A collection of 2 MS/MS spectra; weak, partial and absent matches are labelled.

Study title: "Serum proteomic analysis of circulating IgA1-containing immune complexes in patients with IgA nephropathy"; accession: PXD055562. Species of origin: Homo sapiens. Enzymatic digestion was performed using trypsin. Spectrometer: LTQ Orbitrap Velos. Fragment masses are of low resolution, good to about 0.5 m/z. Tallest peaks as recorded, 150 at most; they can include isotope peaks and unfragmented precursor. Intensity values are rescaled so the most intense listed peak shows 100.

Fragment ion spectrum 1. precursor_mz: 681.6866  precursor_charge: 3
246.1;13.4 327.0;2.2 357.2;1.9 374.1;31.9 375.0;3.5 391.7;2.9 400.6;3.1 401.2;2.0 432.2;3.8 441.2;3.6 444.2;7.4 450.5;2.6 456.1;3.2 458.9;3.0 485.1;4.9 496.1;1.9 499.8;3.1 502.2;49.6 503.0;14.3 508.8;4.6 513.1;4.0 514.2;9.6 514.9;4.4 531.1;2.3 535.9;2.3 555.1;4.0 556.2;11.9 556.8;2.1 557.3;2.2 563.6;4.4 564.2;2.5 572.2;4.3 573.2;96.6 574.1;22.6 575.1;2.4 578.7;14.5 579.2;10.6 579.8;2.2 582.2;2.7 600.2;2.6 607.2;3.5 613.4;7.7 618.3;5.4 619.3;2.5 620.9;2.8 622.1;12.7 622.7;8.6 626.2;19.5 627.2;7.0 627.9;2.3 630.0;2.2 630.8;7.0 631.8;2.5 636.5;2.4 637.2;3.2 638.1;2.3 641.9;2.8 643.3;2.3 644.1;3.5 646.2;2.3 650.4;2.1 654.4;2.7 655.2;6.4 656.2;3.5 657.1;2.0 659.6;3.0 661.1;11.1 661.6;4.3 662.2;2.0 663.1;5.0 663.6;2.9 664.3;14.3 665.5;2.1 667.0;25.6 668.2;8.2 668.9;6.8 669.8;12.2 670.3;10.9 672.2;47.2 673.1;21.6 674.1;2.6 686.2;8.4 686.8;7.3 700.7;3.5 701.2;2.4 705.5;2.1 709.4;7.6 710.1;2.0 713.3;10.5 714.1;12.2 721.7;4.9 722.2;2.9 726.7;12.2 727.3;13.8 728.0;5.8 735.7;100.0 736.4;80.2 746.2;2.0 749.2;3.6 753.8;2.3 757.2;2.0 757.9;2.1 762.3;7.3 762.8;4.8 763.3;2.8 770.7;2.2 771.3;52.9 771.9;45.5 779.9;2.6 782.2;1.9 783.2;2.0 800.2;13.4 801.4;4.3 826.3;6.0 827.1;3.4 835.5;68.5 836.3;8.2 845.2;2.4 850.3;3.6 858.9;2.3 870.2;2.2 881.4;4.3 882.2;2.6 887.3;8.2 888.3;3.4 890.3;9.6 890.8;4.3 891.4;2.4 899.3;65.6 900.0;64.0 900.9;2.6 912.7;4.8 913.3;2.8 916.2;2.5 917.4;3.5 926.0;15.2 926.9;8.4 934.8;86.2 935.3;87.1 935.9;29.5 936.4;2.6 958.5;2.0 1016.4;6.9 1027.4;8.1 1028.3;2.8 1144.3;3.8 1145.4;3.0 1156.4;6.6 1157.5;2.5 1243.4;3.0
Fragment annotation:
735.7	b13^2+
573.2	y5
899.3	y8
771.3	b14^2+
502.2	y4
574.1	y5 iso1
503.0	y4 iso1
664.3	y12-H2O^2+
800.2	y7
622.1	b11^2+
726.7	b13-H2O^2+
556.2	y5-NH3
801.4	y7 iso1
1144.3	b10
1243.4	b11
1145.4	b10 iso1
Sequence: VQQKDVSDEDVARAINQK
Probability correct: 0.65

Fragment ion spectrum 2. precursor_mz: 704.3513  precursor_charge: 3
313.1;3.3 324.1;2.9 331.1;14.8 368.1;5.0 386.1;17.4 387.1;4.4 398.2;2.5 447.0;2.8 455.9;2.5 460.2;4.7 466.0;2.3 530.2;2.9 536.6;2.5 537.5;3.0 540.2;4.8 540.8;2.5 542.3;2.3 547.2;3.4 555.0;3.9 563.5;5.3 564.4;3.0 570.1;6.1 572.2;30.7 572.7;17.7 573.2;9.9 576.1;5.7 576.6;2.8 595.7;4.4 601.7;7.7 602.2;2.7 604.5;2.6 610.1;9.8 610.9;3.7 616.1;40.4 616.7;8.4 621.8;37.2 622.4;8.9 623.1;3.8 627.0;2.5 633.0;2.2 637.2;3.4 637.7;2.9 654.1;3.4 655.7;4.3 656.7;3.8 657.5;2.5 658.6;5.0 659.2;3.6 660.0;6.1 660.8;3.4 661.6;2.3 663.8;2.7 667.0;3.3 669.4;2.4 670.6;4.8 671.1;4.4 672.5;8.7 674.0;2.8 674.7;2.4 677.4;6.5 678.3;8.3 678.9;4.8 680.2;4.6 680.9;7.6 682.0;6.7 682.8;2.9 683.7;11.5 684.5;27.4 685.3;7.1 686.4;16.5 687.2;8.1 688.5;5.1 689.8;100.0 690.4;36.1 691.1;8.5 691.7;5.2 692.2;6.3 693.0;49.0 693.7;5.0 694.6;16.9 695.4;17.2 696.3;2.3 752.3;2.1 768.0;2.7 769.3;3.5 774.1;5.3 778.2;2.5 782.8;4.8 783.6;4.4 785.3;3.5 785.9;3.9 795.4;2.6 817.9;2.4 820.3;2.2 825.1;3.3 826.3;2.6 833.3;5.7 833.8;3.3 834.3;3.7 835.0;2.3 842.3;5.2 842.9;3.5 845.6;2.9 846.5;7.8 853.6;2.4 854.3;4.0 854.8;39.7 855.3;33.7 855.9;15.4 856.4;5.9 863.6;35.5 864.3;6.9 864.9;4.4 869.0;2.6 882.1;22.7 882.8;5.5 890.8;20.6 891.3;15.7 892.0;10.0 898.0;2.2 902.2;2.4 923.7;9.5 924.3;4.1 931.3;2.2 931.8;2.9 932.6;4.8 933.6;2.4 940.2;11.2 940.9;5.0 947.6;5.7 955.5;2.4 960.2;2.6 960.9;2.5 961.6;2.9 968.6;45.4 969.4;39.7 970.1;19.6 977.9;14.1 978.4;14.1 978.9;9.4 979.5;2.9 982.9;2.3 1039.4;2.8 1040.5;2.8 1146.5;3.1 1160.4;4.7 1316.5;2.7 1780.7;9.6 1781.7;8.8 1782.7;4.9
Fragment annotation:
968.6	b8
621.8	y15^3+
863.6	y14^2+
572.2	y9^2+
882.1	b15-H2O^2+
890.8	b15^2+
386.1	b3
694.6	y5
331.1	y2
1780.7	b15
1781.7	b15 iso1
460.2	y3
387.1	b3 iso1
547.2	y4
1316.5	b11
795.4	y6
Sequence: TFHPLRSEAYNTFSERR
Probability correct: 0.99
Modified residues: none
Mass error: -1.1 ppm
Matched intensity: 21%
Bond coverage: 8 of 16
Protein: Coagulation factor V (F5, P12259)
Organism: Homo sapiens